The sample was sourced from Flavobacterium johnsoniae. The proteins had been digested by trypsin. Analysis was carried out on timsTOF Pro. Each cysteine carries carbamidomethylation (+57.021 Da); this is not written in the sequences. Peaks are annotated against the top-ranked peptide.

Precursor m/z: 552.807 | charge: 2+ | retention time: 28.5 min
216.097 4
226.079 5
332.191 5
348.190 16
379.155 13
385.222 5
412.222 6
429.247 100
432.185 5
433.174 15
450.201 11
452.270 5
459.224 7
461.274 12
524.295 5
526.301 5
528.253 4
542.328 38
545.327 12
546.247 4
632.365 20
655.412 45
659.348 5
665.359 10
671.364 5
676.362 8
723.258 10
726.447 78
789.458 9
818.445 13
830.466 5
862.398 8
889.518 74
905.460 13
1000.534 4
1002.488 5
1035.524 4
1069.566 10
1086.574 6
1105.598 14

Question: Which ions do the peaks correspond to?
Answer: y3 +QGK at 332.191; y4 +P at 429.247; y5 +L at 542.328; y6 +L at 655.412; y7 +A at 726.447; y8 +Y at 889.518; b2 +SQ at 216.097; b3 +Y at 379.155; b4 +A at 450.201; b6 +LL at 676.362; y4-NH3 at 412.222; y9-NH3 at 1000.534; b4-H2O at 432.185; b4-NH3 at 433.174; b5-NH3 at 546.247; b6-NH3 at 659.348; int(YAL) at 348.190; int(YALL) at 461.274

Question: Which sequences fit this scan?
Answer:
1. SQYALLPQGK (0.99)

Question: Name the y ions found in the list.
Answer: y3, y4, y5, y6, y7 and y8.

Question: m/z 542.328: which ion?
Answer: The peak at m/z 542.328 comes from y5, that is, the last 5 residues (LPQGK), charge 1+.

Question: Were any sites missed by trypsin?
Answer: No missed sites.